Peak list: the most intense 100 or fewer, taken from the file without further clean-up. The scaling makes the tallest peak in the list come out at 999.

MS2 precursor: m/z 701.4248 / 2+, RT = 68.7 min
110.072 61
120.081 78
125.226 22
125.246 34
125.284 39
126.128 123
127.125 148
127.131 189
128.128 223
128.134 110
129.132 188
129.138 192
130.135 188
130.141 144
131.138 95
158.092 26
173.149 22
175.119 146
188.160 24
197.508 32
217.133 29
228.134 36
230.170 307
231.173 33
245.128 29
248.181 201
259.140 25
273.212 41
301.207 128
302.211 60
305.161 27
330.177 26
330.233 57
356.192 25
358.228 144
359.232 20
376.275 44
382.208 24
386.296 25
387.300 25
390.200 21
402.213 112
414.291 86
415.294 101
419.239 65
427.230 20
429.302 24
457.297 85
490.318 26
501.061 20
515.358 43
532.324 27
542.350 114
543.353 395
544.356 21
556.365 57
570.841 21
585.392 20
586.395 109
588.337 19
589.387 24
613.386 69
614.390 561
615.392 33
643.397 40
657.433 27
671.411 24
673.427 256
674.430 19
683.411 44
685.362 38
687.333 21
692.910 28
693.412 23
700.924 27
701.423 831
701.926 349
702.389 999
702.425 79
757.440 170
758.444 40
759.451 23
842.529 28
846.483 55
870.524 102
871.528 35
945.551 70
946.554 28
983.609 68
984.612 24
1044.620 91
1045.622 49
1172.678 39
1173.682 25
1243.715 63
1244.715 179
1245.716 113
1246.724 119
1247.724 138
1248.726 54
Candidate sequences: {"(tmt)-QVVSNILPFR": 0.99}
Modifications: a TMT 6/10/11-plex tag on the N-terminus
Chemical formula: C62[13C]4H109N16[15N]O16
Monoisotopic mass: 1400.8343 Da
Error: +0.6 ppm
Cleavages seen: 8 of 9
Species: Gadus morhua
Observed mass: 1400.835 Da
Order taken from the database: P8-F9
Peak annotations: [(120.081, "imm(F)"), (126.128, "reporter"), (127.125, "reporter"), (127.131, "reporter"), (128.128, "reporter"), (128.134, "reporter"), (129.132, "reporter"), (129.138, "reporter"), (130.135, "reporter"), (130.141, "reporter"), (131.138, "reporter"), (158.092, "y1-NH3"), (175.119, "y1"), (230.170, "tag ion"), (231.173, "tag ion isotope"), (305.161, "y2-NH3"), (330.233, "a1"), (358.228, "b1"), (359.232, "b1 isotope"), (402.213, "y3-NH3"), (419.239, "y3"), (429.302, "a2"), (457.297, "b2"), (532.324, "y4"), (556.365, "b3"), (643.397, "b4"), (692.910, "p-NH3^2"), (693.412, "p-NH3^2 isotope"), (701.423, "p^2"), (701.926, "p^2 isotope"), (702.425, "p^2 2nd isotope"), (757.440, "b5"), (758.444, "b5 isotope"), (759.451, "b5 2nd isotope"), (842.529, "a6"), (846.483, "y7"), (870.524, "b6"), (871.528, "b6 isotope"), (945.551, "y8"), (946.554, "y8 isotope"), (983.609, "b7"), (984.612, "b7 isotope"), (1044.620, "y9"), (1045.622, "y9 isotope")]

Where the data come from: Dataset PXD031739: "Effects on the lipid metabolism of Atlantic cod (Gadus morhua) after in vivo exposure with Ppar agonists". The sample comes from Gadus morhua. Liver lysed in urea, trypsin digested, TMT 10-plex labelled, high-pH reversed-phase fractionated into 8 fractions, 2-hour nano-LC gradient, Q Exactive HF. For digestion, trypsin was used. Fragmentation technique: HCD.